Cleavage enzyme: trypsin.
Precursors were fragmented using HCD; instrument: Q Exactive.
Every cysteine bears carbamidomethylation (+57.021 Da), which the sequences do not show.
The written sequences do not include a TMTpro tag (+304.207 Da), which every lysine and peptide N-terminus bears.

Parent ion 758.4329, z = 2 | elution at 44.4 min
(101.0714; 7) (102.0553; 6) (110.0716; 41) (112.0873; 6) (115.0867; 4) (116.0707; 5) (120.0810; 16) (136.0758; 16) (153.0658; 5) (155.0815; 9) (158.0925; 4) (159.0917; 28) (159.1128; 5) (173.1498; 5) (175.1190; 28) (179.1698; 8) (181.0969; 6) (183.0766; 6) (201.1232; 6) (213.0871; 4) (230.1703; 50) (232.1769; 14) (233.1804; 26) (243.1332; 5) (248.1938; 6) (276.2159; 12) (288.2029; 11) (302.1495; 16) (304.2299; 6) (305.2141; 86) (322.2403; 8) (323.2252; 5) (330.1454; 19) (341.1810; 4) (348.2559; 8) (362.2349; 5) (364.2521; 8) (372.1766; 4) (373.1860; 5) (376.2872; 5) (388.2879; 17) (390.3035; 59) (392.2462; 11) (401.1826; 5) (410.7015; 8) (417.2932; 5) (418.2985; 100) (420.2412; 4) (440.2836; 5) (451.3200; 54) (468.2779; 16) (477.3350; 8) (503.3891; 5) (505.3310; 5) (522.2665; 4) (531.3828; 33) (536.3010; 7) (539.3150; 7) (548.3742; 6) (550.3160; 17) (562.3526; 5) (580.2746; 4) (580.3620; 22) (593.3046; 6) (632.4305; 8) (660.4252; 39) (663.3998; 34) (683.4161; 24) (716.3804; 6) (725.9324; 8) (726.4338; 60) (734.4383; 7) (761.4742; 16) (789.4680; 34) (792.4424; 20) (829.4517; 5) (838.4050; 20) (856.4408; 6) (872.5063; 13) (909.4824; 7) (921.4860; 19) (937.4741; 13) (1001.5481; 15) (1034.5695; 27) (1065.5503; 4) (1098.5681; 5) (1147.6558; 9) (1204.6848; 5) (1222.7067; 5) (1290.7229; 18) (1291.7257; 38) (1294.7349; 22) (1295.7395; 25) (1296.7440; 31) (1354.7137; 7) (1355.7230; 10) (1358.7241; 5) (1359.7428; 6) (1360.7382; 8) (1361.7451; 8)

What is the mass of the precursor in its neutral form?
That works out to 1514.851 Da: (m/z − 1.00728) × 2.

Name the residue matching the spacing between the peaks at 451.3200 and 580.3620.
The difference is 129.0420, which corresponds to glutamate (E), residue mass 129.0426.

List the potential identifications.
ILEEM[Oxidation]EK
Match confidence: 95%

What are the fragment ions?
102.0553 [imm E]; 305.2141 [cleaved tag]; 372.1766 [int LEE]; 390.3035 [a1]; 418.2985 [b1]; 451.3200 [y1]; 503.3891 [a2]; 531.3828 [b2]; 562.3526 [y2-H2O]; 580.3620 [y2]; 632.4305 [a3]; 660.4252 [b3]; 663.3998 [y3-CH4SO]; 726.4338 [p-CH4SO++]; 761.4742 [a4]; 789.4680 [b4]; 792.4424 [y4-CH4SO]; 856.4408 [y4]; 872.5063 [b5-CH4SO]; 921.4860 [y5-CH4SO]; 1001.5481 [b6-CH4SO]; 1034.5695 [y6-CH4SO]; 1065.5503 [b6]; 1098.5681 [y6]

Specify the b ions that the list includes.
b1, b2, b3, b4 and b6.

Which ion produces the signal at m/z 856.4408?
mz=856.4408; ion=y4; description=the last 4 residues (EMEK), charge 1+

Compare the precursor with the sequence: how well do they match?
Taking 758.4328 as the calculated m/z, the error equals +0.1 ppm.